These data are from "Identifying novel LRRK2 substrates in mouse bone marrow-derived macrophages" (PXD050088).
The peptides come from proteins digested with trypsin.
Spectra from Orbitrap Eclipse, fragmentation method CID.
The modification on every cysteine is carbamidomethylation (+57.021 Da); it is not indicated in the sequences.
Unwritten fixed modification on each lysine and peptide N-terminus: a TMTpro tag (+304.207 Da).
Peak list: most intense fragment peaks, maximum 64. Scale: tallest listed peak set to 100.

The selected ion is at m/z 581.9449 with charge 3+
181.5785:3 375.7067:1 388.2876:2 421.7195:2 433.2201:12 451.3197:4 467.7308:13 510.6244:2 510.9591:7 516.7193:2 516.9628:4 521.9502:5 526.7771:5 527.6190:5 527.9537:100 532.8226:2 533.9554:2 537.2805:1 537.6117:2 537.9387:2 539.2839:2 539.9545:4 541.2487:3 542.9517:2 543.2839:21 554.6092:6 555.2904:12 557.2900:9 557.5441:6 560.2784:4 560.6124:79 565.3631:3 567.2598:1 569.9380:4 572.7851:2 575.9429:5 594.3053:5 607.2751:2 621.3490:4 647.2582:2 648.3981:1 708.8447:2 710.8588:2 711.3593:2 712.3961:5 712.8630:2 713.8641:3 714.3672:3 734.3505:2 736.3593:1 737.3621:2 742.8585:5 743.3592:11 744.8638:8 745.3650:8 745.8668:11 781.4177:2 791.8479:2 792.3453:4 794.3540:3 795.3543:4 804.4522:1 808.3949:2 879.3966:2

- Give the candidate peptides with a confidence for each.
  #1 SSDRDS[Phospho]M[Oxidation]NK - 99%

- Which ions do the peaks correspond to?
  375.71 is b4 2+ | 433.22 is b5 2+ | 451.32 is y1 | 467.73 is b6-H3PO4 2+ | 516.72 is b6 2+ | 526.78 is y6-H3PO4 2+ | 541.25 is b7-H3PO4 2+ | 560.61 is parent-CH4SO 3+ | 565.36 is y2 | 575.94 is parent-H2O 3+ | 594.31 is b3 | 647.26 is b8 2+ | 648.40 is y3-CH4SO | 712.40 is y3 | 781.42 is y4-H3PO4 | 879.40 is y4

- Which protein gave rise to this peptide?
  Ankyrin repeat and SAM domain-containing protein 1A (Anks1a, P59672), residues 398 to 406 (shared; other genes: 1).

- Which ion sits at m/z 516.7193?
  The ion observed at m/z 516.7193 is b6 2+. It represents the first 6 residues (SSDRDS), charge 2+.

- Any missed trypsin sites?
  1 left uncut: after R4.